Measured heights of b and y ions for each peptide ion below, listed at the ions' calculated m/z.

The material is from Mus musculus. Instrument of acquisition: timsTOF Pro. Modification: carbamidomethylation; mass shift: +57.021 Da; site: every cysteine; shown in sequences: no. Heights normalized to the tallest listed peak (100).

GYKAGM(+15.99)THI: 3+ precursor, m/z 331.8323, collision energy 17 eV
x = 370.208, int = 18, label = y3+
x = 387.202, int = 100, label = y7++
x = 420.224, int = 13, label = b4+
x = 431.697, int = 9, label = b8++
x = 468.734, int = 13, label = y8++
x = 477.246, int = 6, label = b5+
x = 517.244, int = 11, label = y4+
x = 574.265, int = 30, label = y5+
x = 624.281, int = 4, label = b6+
x = 645.302, int = 57, label = y6+
x = 725.329, int = 7, label = b7+
x = 773.397, int = 4, label = y7+

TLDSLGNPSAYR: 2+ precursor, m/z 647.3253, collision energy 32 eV
x = 338.182, int = 24, label = y2+
x = 409.219, int = 53, label = y3+
x = 417.198, int = 100, label = b4+
x = 593.304, int = 33, label = y5+
x = 707.347, int = 50, label = y6+
x = 764.369, int = 62, label = y7+
x = 877.453, int = 28, label = y8+
x = 1079.512, int = 49, label = y10+

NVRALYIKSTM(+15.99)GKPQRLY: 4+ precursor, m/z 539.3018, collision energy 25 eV
x = 359.206, int = 87, label = b6++
x = 441.257, int = 32, label = b4+
x = 451.266, int = 100, label = y3+
x = 523.311, int = 60, label = b9++
x = 554.341, int = 73, label = b5+
x = 579.325, int = 54, label = y4+
x = 598.808, int = 99, label = y10++
x = 647.353, int = 59, label = b11++
x = 662.856, int = 73, label = y11++
x = 675.864, int = 33, label = b12++
x = 676.378, int = 57, label = y5+
x = 717.404, int = 75, label = b6+
x = 830.488, int = 57, label = b7+
x = 861.494, int = 68, label = y7+

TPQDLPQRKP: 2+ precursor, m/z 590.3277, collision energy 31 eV
x = 327.166, int = 32, label = b3+
x = 400.267, int = 9, label = y3+
x = 442.193, int = 47, label = b4+
x = 528.325, int = 23, label = y4+
x = 555.277, int = 40, label = b5+
x = 625.378, int = 100, label = y5+
x = 652.330, int = 30, label = b6+
x = 738.462, int = 53, label = y6+
x = 780.389, int = 21, label = b7+
x = 853.489, int = 28, label = y7+
x = 936.490, int = 37, label = b8+
x = 981.548, int = 44, label = y8+
x = 1064.585, int = 18, label = b9+
x = 1078.600, int = 26, label = y9+

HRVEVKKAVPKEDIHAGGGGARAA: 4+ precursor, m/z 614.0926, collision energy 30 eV
x = 412.710, int = 57, label = y10++
x = 439.272, int = 37, label = b7++
x = 445.252, int = 80, label = y5+
x = 469.252, int = 71, label = y11++
x = 474.791, int = 54, label = b8++
x = 522.278, int = 10, label = b4+
x = 524.325, int = 61, label = b9++
x = 526.765, int = 48, label = y12++
x = 572.851, int = 100, label = b10++
x = 591.286, int = 21, label = y13++
x = 616.316, int = 74, label = y8+
x = 621.347, int = 44, label = b5+
x = 655.334, int = 43, label = y14++
x = 687.353, int = 50, label = y9+
x = 703.860, int = 79, label = y15++
x = 749.442, int = 25, label = b6+
x = 753.395, int = 49, label = y16++
x = 758.933, int = 39, label = b13++
x = 788.913, int = 61, label = y17++
x = 815.475, int = 31, label = b14++
x = 824.412, int = 25, label = y10+
x = 852.961, int = 52, label = y18++
x = 948.574, int = 31, label = b8+
x = 1047.642, int = 42, label = b9+

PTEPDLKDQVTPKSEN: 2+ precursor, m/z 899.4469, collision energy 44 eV
x = 328.150, int = 60, label = b3+
x = 349.135, int = 53, label = y3+
x = 540.230, int = 33, label = b5+
x = 574.283, int = 98, label = y5+
x = 653.314, int = 75, label = b6+
x = 675.331, int = 46, label = y6+
x = 774.399, int = 94, label = y7+
x = 781.409, int = 100, label = b7+
x = 896.436, int = 60, label = b8+
x = 1017.485, int = 68, label = y9+

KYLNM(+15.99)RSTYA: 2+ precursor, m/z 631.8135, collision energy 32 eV
x = 354.166, int = 56, label = y3+
x = 405.250, int = 86, label = b3+
x = 519.293, int = 52, label = b4+
x = 597.299, int = 56, label = y5+
x = 744.334, int = 55, label = y6+
x = 858.377, int = 100, label = y7+
x = 909.461, int = 25, label = b7+
x = 971.461, int = 61, label = y8+
x = 1010.509, int = 41, label = b8+

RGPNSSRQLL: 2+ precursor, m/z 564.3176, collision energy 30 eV
x = 373.245, int = 51, label = y3+
x = 425.226, int = 100, label = b4+
x = 512.258, int = 24, label = b5+
x = 529.346, int = 52, label = y4+
x = 599.290, int = 60, label = b6+
x = 616.378, int = 26, label = y5+
x = 703.410, int = 57, label = y6+
x = 755.391, int = 52, label = b7+
x = 817.453, int = 64, label = y7+
x = 914.505, int = 47, label = y8+
x = 971.527, int = 98, label = y9+

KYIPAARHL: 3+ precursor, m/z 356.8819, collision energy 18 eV
x = 332.698, int = 58, label = y6++
x = 389.240, int = 100, label = y7++
x = 405.250, int = 27, label = b3+
x = 469.272, int = 66, label = b8++
x = 470.772, int = 57, label = y8++
x = 496.299, int = 68, label = y4+
x = 567.336, int = 26, label = y5+
x = 664.389, int = 87, label = y6+
x = 777.473, int = 12, label = y7+

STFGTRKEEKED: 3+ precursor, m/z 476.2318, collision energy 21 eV
x = 336.155, int = 28, label = b3+
x = 389.185, int = 21, label = y6++
x = 391.182, int = 6, label = y3+
x = 454.235, int = 12, label = b8++
x = 517.759, int = 14, label = y8++
x = 518.757, int = 19, label = b9++
x = 520.225, int = 11, label = y4+
x = 546.270, int = 60, label = y9++
x = 619.804, int = 100, label = y10++
x = 647.325, int = 22, label = b11++
x = 649.268, int = 13, label = y5+
x = 670.328, int = 23, label = y11++
x = 777.362, int = 12, label = y6+
x = 933.464, int = 2, label = y7+

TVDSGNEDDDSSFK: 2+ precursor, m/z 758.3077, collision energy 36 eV
x = 316.150, int = 100, label = b3+
x = 381.213, int = 20, label = y3+
x = 403.182, int = 45, label = b4+
x = 468.245, int = 56, label = y4+
x = 574.247, int = 35, label = b6+
x = 698.299, int = 9, label = y6+
x = 813.326, int = 54, label = y7+
x = 818.316, int = 8, label = b8+
x = 933.343, int = 56, label = b9+
x = 942.369, int = 45, label = y8+
x = 1056.412, int = 40, label = y9+

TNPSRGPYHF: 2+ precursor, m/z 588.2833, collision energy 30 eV
x = 303.145, int = 32, label = y2+
x = 313.151, int = 4, label = b3+
x = 400.183, int = 7, label = b4+
x = 466.208, int = 3, label = y3+
x = 556.284, int = 13, label = b5+
x = 563.261, int = 7, label = y4+
x = 613.305, int = 12, label = b6+
x = 620.283, int = 18, label = y5+
x = 710.358, int = 11, label = b7+
x = 776.384, int = 14, label = y6+
x = 863.416, int = 27, label = y7+
x = 873.421, int = 100, label = b8+
x = 960.469, int = 99, label = y8+
x = 1010.480, int = 6, label = b9+
x = 1074.512, int = 3, label = y9+

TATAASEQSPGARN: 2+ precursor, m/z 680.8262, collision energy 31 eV
x = 416.214, int = 54, label = b5+
x = 503.246, int = 100, label = b6+
x = 514.273, int = 75, label = y5+
x = 601.305, int = 85, label = y6+
x = 729.364, int = 68, label = y7+
x = 760.347, int = 68, label = b8+
x = 847.379, int = 28, label = b9+
x = 858.406, int = 15, label = y8+
x = 945.438, int = 62, label = y9+
x = 1016.476, int = 31, label = y10+